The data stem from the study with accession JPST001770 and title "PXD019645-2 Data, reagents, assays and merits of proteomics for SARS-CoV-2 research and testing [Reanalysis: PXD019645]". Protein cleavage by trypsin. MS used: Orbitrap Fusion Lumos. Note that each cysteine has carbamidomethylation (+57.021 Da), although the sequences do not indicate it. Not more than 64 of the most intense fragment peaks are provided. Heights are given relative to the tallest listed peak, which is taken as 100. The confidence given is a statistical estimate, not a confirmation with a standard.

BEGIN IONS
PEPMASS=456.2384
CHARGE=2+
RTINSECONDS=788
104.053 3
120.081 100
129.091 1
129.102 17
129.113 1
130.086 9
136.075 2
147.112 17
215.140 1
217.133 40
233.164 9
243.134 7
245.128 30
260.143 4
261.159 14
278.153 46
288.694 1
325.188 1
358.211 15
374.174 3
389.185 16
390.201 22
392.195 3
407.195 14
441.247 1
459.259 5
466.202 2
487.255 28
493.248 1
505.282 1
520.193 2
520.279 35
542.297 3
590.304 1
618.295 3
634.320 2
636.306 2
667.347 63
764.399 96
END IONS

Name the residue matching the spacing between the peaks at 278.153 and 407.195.
The match is glutamate (E): gap 129.042, residue mass 129.043.

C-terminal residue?
Lysine, symbol K.

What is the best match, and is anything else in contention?
FPFLEMK (99%)

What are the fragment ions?
imm(M) 104.053, imm(F) 120.081, y1-H2O 129.102, y1-NH3 130.086, y1 147.112, int(LE-CO) 215.140, a2 217.133, int(FL-CO) 233.164, int(LE) 243.134, b2 245.128, y2-H2O 260.143, int(FL) 261.159, y2 278.153, int(PFL) 358.211, int(LEM) 374.174, y3-H2O 389.185, int(FLE) 390.201, b3 392.195, y3 407.195, int(PFLE) 487.255, b4 505.282, y4 520.279, int(PFLEM) 618.295, b5 634.320, y5 667.347, y6 764.399

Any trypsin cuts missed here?
Missed sites: 0.

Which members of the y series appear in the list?
y1, y2, y3, y4, y5 and y6.

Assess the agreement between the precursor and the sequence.
From the calculated m/z, 456.2384, an error of 0.0 ppm follows.